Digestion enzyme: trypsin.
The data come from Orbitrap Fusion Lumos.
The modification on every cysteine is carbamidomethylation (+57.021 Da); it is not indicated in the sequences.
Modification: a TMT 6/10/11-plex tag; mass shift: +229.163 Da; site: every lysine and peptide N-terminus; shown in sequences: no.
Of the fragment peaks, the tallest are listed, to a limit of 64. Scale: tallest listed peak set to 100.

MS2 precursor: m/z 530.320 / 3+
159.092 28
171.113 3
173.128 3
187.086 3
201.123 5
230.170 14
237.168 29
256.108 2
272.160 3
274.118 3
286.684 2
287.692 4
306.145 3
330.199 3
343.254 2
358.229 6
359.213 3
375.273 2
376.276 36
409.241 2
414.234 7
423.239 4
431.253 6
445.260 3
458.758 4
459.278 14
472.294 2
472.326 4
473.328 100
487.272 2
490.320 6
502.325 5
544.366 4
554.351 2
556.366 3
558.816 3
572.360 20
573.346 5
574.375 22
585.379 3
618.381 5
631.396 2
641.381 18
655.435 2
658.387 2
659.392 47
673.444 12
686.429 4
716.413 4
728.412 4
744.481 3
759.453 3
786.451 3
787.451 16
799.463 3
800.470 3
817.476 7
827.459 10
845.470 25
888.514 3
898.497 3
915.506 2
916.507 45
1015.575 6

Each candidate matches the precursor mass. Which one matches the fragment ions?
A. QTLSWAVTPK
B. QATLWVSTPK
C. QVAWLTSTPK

QTLSWAVTPK (A). Matched ions (b and y): 14 for A, 7 for B and 7 for C.

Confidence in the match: almost certain
Fragment assignments: 159.092: imm W, 171.113: int AV, 173.128: int LS-CO, 201.123: int LS, 230.170: intact tag, 237.168: y2++, 256.108: int SW-H2O, 272.160: int AVT, 274.118: int SW, 287.692: y3++, 358.229: b1+, 376.276: y1+, 459.278: b2+, 473.328: y2+, 544.366: a3+, 554.351: b3-H2O+, 556.366: y3-H2O+, 572.360: b3+, 574.375: y3+, 631.396: a4+, 641.381: b4-H2O+, 655.435: y4-H2O+, 659.392: b4+, 673.444: y4+, 744.481: y5+, 817.476: a5+, 827.459: b5-H2O+, 845.470: b5+, 888.514: a6+, 898.497: b6-H2O+, 916.507: b6+, 1015.575: b7+